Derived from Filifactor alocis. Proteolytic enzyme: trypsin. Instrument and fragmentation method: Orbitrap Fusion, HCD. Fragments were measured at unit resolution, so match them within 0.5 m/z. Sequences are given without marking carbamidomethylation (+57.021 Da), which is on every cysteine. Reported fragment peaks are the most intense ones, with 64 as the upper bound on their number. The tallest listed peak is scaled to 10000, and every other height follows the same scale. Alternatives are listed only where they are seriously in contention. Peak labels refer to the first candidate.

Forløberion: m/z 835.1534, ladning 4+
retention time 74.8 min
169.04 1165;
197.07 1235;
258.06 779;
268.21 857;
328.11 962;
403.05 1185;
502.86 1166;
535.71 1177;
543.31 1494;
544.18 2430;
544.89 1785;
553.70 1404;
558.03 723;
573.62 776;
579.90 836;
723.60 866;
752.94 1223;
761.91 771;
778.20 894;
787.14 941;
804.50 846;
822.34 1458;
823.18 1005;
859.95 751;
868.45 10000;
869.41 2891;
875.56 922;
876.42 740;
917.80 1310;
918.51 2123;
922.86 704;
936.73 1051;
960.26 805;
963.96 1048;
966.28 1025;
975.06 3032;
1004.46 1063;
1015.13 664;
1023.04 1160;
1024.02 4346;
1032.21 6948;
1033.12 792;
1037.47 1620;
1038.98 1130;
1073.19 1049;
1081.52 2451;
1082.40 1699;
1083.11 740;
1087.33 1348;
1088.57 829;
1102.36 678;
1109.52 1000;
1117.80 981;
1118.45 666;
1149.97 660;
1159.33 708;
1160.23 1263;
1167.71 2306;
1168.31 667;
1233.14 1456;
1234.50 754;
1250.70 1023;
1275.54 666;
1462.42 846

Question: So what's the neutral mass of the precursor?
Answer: First m/z − 1.00728, then × 4: 3336.584 Da.

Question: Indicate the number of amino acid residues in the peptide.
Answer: The peptide is 29 residues long.

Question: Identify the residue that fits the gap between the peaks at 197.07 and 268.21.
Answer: With a residue mass of 71.04, alanine (A) matches the gap of 71.14.

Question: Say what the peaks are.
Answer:
868.45,y(14)++
917.80,y(15)++
975.06,y(16)++
1032.21,y(17)++
1081.52,y(18)++
1167.71,y(20)++
1462.42,y(25)++
1024.02,y(26)+++
197.07,b(2)
268.21,b(3)
543.31,b(5)
804.50,b(7)
875.56,b(8)
1275.54,b(12)
258.06,y(2)-NH3
1023.04,y(17)-H2O++
1087.33,b(10)-H2O
169.04,a(2)
787.14,y(13)++ or b(7)-NH3
1004.46,b(9) or b(18)++

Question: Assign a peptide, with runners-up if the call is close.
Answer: PVAFQFNAETAVNNVYQNNDNRDVNEVQK
Confidence: 0.99
Alternatives: none in contention

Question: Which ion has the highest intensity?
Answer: m/z 868.45 represents y(14)++, namely the last 14 residues (YQNNDNRDVNEVQK), charge 2+.

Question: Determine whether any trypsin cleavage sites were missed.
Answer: Yes; the enzyme missed 1, after R22.

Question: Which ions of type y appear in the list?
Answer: y14, y15, y16, y17, y18, y20, y25 and y26.

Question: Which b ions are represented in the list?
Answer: b2, b3, b5, b7, b8 and b12.